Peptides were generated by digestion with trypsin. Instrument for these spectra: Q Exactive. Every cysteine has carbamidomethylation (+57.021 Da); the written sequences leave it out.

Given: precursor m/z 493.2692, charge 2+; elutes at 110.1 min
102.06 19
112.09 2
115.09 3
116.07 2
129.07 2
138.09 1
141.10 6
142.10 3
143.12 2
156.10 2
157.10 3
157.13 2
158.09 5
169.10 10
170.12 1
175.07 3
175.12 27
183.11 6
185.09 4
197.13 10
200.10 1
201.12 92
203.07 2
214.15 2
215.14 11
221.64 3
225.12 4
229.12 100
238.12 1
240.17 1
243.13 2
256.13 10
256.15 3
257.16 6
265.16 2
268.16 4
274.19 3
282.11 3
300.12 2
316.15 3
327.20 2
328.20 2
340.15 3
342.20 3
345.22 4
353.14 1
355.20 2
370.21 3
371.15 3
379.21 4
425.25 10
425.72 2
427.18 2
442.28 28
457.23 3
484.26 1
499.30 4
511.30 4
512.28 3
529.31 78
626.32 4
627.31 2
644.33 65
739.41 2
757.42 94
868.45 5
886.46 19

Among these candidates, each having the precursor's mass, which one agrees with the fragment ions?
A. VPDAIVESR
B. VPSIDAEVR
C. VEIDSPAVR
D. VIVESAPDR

Option C.

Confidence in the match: 99%
Assigned peaks:
* 102.06 = imm E
* 112.09 = imm R-NH3
* 141.10 = int(PA-CO)
* 157.10 = int(SP-CO)
* 158.09 = y1-NH3
* 169.10 = int(PA)
* 175.07 = int(DS-CO)
* 175.12 = y1
* 185.09 = int(SP)
* 201.12 = a2
* 203.07 = int(DS)
* 215.14 = int(EI-CO)
* 221.64 = y4++
* 225.12 = int(EI-H2O)
* 229.12 = b2
* 238.12 = int(SPA-H2O)
* 243.13 = int(EI)
* 256.13 = int(SPA)
* 256.15 = y5-H2O++
* 257.16 = y2-NH3
* 265.16 = y5++
* 268.16 = int(PAV)
* 274.19 = y2
* 282.11 = int(DSP-H2O)
* 300.12 = int(DSP)
* 316.15 = int(IDS)
* 328.20 = y3-NH3
* 342.20 = b3
* 345.22 = y3
* 355.20 = int(SPAV)
* 370.21 = y7-H2O++
* 371.15 = int(DSPA)
* 379.21 = y7++
* 425.25 = y4-NH3
* 442.28 = y4
* 457.23 = b4
* 484.26 = precursor-H2O++
* 511.30 = y5-H2O
* 512.28 = y5-NH3
* 529.31 = y5
* 626.32 = y6-H2O
* 627.31 = y6-NH3
* 644.33 = y6
* 739.41 = y7-H2O
* 757.42 = y7
* 868.45 = y8-H2O
* 886.46 = y8